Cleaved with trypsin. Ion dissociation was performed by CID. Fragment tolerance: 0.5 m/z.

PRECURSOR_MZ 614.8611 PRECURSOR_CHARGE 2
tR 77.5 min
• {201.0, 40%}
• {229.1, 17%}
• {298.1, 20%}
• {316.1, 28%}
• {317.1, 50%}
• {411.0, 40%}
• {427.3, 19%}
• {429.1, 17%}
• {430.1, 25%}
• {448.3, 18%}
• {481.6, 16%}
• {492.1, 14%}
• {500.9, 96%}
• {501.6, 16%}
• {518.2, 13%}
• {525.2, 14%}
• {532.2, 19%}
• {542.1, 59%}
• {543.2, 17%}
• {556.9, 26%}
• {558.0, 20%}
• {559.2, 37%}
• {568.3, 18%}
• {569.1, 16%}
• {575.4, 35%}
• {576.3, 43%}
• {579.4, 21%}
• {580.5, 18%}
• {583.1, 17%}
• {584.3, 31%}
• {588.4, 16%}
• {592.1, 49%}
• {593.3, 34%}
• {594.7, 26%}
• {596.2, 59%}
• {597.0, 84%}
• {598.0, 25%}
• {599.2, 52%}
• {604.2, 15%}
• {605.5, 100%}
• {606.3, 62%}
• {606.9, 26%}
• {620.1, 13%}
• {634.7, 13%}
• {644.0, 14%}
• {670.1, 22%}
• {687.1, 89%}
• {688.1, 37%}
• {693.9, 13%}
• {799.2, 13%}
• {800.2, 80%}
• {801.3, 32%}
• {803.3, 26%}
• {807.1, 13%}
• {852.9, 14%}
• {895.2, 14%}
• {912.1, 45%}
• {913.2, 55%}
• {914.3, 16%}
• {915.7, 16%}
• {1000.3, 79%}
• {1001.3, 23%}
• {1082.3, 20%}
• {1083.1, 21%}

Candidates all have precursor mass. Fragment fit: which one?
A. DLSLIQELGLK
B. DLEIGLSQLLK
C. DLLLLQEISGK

DLSLIQELGLK (A). Matched b and y fragment ions: 17 for A, 7 for B and 6 for C.

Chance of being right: 99%
Annotated peaks:
317.1 → y3 +GLK
430.1 → y4 +L
559.2 → y5 +E
687.1 → y6 +Q
800.2 → y7 +I
913.2 → y8 +L
1000.3 → y9 +S
500.9 → y9++
229.1 → b2 +DL
316.1 → b3 +S
429.1 → b4 +L
542.1 → b5 +I
670.1 → b6 +Q
799.2 → b7 +E
912.1 → b8 +L
1082.3 → b10 +GL
411.0 → b4-H2O
201.0 → a2
895.2 → b8-NH3 or y8-H2O
605.5 → parent-H2O++
543.2 → b5 isotope
688.1 → y6 isotope
801.3 → y7 isotope
914.3 → y8 isotope
1001.3 → y9 isotope